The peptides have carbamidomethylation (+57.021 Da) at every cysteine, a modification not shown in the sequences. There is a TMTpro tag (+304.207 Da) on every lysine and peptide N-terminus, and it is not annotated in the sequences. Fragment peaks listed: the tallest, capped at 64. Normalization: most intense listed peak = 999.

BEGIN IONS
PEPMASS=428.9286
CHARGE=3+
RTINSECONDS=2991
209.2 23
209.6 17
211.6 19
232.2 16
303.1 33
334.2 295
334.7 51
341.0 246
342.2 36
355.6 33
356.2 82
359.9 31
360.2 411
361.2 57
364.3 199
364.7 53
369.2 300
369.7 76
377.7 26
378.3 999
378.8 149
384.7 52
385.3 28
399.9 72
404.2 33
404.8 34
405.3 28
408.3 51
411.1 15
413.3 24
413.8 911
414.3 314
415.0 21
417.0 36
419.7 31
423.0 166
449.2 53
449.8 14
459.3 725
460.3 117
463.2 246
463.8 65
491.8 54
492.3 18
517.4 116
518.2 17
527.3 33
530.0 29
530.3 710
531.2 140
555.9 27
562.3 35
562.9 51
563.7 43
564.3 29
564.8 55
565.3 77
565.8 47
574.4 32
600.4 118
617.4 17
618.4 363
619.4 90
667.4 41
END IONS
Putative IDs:
#1 VLTHAVGAGR - very high
PTMs: only the fixed ones | Calculated monoisotopic mass: 1283.7635 Da | Precursor error: +0.4 ppm | Share of listed intensity explained: 69%
Peak annotations:
232.2  y2
303.1  y3
360.2  y4
459.3  y5
530.3  y6
667.4  y7
334.2  y7++
384.7  y8++
404.2  b1
517.4  b2
618.4  b3
378.3  b4++
413.8  b5++
463.2  b6++
527.3  b8++
555.9  b9++
600.4  b3-H2O
423.0  parent-H2O+++
361.2  y4 M+1
460.3  y5 M+1
518.2  b2 M+1
531.2  y6 M+1
619.4  b3 M+1

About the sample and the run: Source organism: Streptomyces formicae. Recorded for this sample: material: whole-cell biomass; medium: SFM agar; time: 5 days growth. The peptides result from digestion with trypsin. Instrument: Orbitrap Eclipse; fragmentation: CID. Low-resolution MS/MS; allow 0.5 m/z on fragment masses.